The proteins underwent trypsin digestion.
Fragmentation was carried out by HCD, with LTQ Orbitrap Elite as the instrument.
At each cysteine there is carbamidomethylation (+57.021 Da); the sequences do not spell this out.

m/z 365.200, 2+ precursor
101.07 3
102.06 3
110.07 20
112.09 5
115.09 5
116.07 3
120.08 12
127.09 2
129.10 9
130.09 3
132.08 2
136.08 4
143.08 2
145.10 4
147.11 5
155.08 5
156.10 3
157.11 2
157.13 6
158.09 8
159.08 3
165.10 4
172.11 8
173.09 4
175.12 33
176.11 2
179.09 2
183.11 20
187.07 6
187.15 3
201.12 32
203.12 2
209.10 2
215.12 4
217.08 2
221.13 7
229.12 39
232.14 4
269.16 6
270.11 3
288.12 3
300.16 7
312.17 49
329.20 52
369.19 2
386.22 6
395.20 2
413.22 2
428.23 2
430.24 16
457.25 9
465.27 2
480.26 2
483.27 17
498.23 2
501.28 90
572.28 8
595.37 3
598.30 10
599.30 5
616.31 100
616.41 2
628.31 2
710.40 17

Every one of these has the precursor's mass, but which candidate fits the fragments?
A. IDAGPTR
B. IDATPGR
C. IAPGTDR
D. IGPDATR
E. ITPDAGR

Option B, IDATPGR. Ion types: b and y; matched: 6 for A, 8 for B, 2 for C, 2 for D and 3 for E.

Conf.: 99%
What each peak is: {"616.31": "y6", "501.28": "y5", "329.20": "y3", "312.17": "y3-NH3", "229.12": "b2", "175.12": "y1", "201.12": "a2", "483.27": "y5-H2O", "430.24": "y4", "598.30": "y6-H2O", "158.09": "y1-NH3", "300.16": "b3", "187.07": "DA internal", "112.09": "imm R-NH3", "155.08": "PG internal", "215.12": "y2-NH3", "232.14": "y2", "145.10": "AT-CO internal", "173.09": "AT internal", "159.08": "DA-CO internal", "270.11": "DAT-H2O internal", "288.12": "DAT internal", "157.11": "y1-H2O", "127.09": "PG-CO internal", "413.22": "y4-NH3"}